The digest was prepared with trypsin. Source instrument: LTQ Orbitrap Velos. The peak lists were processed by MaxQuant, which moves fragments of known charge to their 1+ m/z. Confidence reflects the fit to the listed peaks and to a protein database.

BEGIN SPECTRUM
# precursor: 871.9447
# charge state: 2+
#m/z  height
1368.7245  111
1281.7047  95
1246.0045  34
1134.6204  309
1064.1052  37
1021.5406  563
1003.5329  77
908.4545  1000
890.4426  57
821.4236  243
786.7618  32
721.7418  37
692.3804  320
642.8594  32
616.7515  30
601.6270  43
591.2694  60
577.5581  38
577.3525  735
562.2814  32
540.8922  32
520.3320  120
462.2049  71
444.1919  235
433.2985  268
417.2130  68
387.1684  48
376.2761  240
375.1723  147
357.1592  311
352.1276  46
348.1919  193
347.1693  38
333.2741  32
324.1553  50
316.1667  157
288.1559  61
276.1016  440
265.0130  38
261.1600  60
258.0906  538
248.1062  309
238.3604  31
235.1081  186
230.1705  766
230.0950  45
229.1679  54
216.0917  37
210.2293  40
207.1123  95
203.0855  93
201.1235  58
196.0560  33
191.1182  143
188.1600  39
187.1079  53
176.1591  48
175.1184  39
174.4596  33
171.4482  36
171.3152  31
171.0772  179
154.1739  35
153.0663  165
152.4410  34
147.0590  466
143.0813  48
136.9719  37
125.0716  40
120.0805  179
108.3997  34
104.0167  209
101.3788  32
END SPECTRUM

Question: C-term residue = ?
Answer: Lysine, K.

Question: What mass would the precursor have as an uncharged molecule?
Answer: Mass (neutral) 1741.875 Da, computed as (m/z − 1.00728) × 2.

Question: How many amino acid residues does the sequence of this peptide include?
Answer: The peptide is 14 residues long.

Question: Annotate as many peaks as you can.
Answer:
- y1 +K[+229.1629], 376.28
- y2 +G, 433.30
- y3 +S, 520.33
- y4 +G, 577.35
- y5 +D, 692.38
- y6 +E, 821.42
- y7 +S, 908.45
- y8 +L, 1021.54
- y9 +L, 1134.62
- y10 +F, 1281.70
- y11 +S, 1368.72
- b2 +C[+71.0371]T, 276.10
- b3 +V, 375.17
- b4 +S, 462.20
- y7-H2O, 890.44
- y8-H2O, 1003.53
- b2-H2O, 258.09
- b3-H2O, 357.16
- b4-H2O, 444.19
- a1, 147.06
- a2, 248.11
- internal VS, 187.11
- internal TV, 201.12
- internal SF-CO, 207.11
- internal SF, 235.11
- internal FL, 261.16
- internal TVS, 288.16
- internal SFL, 348.19
- Imm-F, 120.08
- tag ion, 230.17

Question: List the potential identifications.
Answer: C[+71.0371]TVSFLLSEDGSGK[+229.1629] (confident, 99%)

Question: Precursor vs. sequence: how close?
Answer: theoretical_mz=871.9452; error=-0.6 ppm.